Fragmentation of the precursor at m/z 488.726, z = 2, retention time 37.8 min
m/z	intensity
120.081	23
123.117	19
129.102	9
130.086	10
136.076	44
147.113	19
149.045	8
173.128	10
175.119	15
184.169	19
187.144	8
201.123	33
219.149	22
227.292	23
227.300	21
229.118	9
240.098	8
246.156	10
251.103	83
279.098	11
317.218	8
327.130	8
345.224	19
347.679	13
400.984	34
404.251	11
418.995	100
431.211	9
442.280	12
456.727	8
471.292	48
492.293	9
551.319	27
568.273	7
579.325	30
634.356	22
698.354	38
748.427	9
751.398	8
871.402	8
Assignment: DYM(ox)FSGLK (0.99)
Elemental formula: C44H65N9O14S
Theoretical neutral mass: 975.4372 Da
Cleavages seen: 6 of 7
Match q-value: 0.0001
Source protein: Protein XRP2 (RP2, O75695)
Protein's organism: Homo sapiens
Residues whose order the peaks leave open: G6-L7
Labelled peaks: 147.113 y1; 317.218 y3; 404.251 y4; 551.319 y5; 698.354 y6; 431.211 y7^2+; 279.098 b2; 129.102 y1-H2O; 130.086 y1-NH3; 634.356 y6-CH4SO; 251.103 a2; 456.727 prec-CH4SO^2+; 120.081 immonium F; 136.076 immonium Y

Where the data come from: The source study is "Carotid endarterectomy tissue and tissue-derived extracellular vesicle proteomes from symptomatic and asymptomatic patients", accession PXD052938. The sample is from Homo sapiens. The proteins had been digested by trypsin. The peptide ions were fragmented by HCD; the mass spectrometer was Orbitrap Exploris 480.